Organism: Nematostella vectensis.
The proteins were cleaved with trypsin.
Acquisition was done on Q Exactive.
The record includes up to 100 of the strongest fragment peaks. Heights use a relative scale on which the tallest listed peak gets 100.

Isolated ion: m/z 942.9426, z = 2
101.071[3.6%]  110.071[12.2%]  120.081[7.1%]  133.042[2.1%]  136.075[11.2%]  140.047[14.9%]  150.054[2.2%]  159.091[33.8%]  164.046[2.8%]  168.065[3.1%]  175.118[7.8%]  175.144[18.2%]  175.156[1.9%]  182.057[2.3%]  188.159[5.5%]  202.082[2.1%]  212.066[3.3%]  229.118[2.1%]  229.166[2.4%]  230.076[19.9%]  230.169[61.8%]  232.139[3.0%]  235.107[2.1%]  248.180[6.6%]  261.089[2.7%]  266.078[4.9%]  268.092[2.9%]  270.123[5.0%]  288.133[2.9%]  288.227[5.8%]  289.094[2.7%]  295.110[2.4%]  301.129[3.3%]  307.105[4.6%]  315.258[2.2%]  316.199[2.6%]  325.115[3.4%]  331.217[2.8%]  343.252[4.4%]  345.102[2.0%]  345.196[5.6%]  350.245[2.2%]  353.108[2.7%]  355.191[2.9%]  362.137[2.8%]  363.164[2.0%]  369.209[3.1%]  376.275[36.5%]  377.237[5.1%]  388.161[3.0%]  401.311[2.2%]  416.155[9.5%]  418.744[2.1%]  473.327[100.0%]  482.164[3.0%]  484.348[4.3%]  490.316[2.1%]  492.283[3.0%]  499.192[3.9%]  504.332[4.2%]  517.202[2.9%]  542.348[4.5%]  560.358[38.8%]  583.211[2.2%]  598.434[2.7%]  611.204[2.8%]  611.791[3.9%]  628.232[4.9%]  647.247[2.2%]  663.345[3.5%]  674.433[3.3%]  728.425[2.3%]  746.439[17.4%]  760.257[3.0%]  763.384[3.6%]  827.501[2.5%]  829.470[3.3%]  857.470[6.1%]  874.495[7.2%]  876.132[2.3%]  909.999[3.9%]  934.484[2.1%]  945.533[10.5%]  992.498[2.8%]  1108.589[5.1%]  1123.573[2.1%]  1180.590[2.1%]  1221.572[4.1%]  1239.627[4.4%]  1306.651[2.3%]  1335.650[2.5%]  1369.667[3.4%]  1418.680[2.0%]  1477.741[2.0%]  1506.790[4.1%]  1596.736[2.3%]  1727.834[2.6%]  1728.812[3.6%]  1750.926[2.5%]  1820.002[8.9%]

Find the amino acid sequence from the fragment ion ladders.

The uncharged mass of the precursor at m/z 942.9426 (2+) is 1883.871 Da.

y ions, from the C-terminus, starting at water plus a proton (19.018):
y1 376.275: +357.257 = K(+229.16)
y2 473.327: +97.052 = P
y3 560.358: +87.031 = S
y4 746.439: +186.081 = W
y5 874.495: +128.056 = Q
y6 945.533: +71.038 = A
y7 1108.589: +163.056 = Y
y8 1239.627: +131.038 = M
Last y -> MH+ (whole peptide): 645.25 = a gap of unknown composition

The b ions, taken from the N-terminus, build up from a proton (1.007):
b2 230.076: +229.069 = a gap (could be D + N, in either order)
b3 416.155: +186.079 = W
b4 517.202: +101.047 = T

Given the precursor mass, the b ion at 517.202 and the y ion at 1239.627 break bonds that are 129.06 apart: E

Partial sequence: {229.069}WTEMYAQWSPK(tmt).

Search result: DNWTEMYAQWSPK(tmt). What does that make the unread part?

Gap 229.069 -> DN (229.070)
Its calculated mass is 1883.872 Da, and the precursor gives 1883.871.

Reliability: very high
Fragment ions:
ion	m/z
y1	376.275
y2	473.327
y3	560.358
y4	746.439
y5	874.495
y6	945.533
y7	1108.589
y8	1239.627
b2	230.076
b3	416.155
b4	517.202
y3-H2O	542.348
y4-H2O	728.425
y5-NH3	857.470
b2-H2O	212.066
b4-H2O	499.192
b5-H2O	628.232
b6-NH3	760.257
a2	202.082
a3	388.161
YA internal	235.107
EM internal	261.089
WT-H2O internal	270.123
WT internal	288.133
MY internal	295.110
NW internal	301.129
TEM internal	362.137
YAQ internal	363.164
immonium Q	101.071
immonium Y	136.075
immonium W	159.091
whole tag	230.169